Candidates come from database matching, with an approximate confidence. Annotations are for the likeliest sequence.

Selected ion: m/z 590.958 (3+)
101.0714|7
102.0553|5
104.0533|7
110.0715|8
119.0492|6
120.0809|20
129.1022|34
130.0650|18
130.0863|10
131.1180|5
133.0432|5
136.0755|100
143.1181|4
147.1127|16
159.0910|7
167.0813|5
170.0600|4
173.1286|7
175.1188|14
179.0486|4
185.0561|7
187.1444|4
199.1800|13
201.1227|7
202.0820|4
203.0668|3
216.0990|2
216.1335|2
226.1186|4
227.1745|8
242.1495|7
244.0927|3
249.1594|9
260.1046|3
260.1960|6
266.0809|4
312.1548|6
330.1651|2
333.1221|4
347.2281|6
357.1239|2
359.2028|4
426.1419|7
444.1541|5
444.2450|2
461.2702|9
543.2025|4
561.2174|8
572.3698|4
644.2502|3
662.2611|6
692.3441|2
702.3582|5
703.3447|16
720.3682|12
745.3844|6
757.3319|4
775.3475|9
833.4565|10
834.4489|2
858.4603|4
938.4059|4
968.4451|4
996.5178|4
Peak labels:
147.1127	y1 +K
260.1960	y2 +L
347.2281	y3 +S
461.2702	y4 +N
720.3682	y6 +QM
833.4565	y7 +L
996.5178	y8 +Y
561.2174	b5
662.2611	b6 +T
775.3475	b7 +L
938.4059	b8 +Y
129.1022	y1-H2O
130.0863	y1-NH3
444.2450	y4-NH3
702.3582	y6-H2O
703.3447	y6-NH3
543.2025	b5-H2O
644.2502	b6-H2O
757.3319	b7-H2O
203.0668	a2
173.1286	int(SL-CO)
201.1227	int(SL)
202.0820	int(NS)
216.1335	int(SK)
242.1495	int(LQ)
260.1046	int(QM)
312.1548	int(N(deam)TL-H2O)
330.1651	int(N(deam)TL)
333.1221	int(MNS)
101.0714	immonium Q
104.0533	immonium M
136.0755	immonium Y
Suggested sequence: DDSKN(deam)TLYLQMNSLK (confidence 98%)
Formula: C75H123N19O28S
Monoisotopic mass: 1769.8506 Da
Bonds covered: 9 of 14
From protein: Immunoglobulin heavy variable 3-15 (IGHV3-15, A0A0B4J1V0)
Location: 94-108
Protein's organism: Homo sapiens
Residues the ladder does not order: D1-N5, Q10-M11

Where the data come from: Source species: Homo sapiens. Conditions of this sample: material: PBMC culture supernatant; treatment: inflammatory stimulation plus dexamethasone; method: Q Exactive LC-MS/MS. The peptides come from proteins digested with trypsin. The spectra were recorded with HCD fragmentation.